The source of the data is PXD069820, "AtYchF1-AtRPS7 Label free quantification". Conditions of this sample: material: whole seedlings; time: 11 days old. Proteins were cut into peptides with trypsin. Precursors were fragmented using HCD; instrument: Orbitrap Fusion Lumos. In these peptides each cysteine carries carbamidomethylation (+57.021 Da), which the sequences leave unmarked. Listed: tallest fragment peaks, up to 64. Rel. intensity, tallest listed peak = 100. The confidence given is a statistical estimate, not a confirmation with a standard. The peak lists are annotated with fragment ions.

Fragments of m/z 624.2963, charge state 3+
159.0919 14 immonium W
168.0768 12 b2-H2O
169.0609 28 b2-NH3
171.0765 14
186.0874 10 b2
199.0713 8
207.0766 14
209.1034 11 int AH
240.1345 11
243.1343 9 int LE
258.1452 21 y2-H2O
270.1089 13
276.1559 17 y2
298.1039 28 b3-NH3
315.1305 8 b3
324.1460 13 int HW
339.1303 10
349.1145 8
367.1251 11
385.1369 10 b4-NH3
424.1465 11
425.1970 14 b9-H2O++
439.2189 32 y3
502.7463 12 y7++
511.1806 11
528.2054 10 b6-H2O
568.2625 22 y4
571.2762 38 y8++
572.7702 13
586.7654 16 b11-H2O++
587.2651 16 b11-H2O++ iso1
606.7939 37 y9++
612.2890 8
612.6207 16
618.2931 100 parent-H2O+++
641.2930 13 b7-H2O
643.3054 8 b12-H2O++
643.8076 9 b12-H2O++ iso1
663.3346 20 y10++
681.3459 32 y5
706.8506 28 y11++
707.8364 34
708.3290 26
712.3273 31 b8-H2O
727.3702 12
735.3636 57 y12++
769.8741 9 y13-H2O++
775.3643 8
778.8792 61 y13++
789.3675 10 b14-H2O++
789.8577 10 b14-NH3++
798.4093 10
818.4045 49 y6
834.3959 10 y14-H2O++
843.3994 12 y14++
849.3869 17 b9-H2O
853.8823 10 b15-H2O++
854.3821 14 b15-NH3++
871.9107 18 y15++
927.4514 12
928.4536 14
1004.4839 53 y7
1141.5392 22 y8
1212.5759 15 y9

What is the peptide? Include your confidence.
QGESGSIAHWHLEYEK - 99%

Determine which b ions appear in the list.
b2 and b3.

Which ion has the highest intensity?
Assignment for m/z 618.2931: parent-H2O+++, i.e. the whole peptide after loss of water.

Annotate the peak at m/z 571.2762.
The signal at m/z 571.2762 is annotated y8++: the last 8 residues (HWHLEYEK), charge 2+.

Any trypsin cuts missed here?
The peptide contains none.